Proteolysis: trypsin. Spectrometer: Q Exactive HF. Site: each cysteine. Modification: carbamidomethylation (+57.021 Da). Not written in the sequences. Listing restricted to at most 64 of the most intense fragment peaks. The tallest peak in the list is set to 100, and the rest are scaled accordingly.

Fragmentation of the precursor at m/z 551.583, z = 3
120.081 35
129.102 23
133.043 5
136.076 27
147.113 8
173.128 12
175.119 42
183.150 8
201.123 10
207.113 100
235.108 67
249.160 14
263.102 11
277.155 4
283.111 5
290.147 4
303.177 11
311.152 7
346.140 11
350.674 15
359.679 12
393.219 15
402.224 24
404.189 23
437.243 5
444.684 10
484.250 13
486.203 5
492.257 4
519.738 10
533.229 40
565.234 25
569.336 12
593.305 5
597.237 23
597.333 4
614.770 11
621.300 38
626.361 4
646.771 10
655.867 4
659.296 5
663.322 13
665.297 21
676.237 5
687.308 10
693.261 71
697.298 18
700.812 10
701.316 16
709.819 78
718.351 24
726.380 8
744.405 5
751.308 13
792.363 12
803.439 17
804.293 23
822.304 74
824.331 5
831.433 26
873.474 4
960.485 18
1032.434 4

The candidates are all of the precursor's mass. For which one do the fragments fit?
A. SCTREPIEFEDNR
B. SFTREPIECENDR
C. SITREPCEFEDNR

Answer: B, SFTREPIECENDR. How many b and y ions does each candidate match? 3 for A, 17 for B and 4 for C.

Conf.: confident
Ion assignments: F immonium 120.081, C(cam) immonium 133.043, y1 175.119, a2 207.113, b2 235.108, y2 290.147, b5²⁺ 311.152, b6-H2O²⁺ 350.674, b6²⁺ 359.679, y3 404.189, internal TREP 484.250, b4 492.257, y4 533.229, a5 593.305, b5 621.300, y10²⁺ 659.296, y5-NH3 676.237, y5 693.261, y11-H2O²⁺ 700.812, b6-NH3 701.316, y11²⁺ 709.819, b6 718.351, a7 803.439, y6-H2O 804.293, y6 822.304, b7 831.433, b8 960.485, y8 1032.434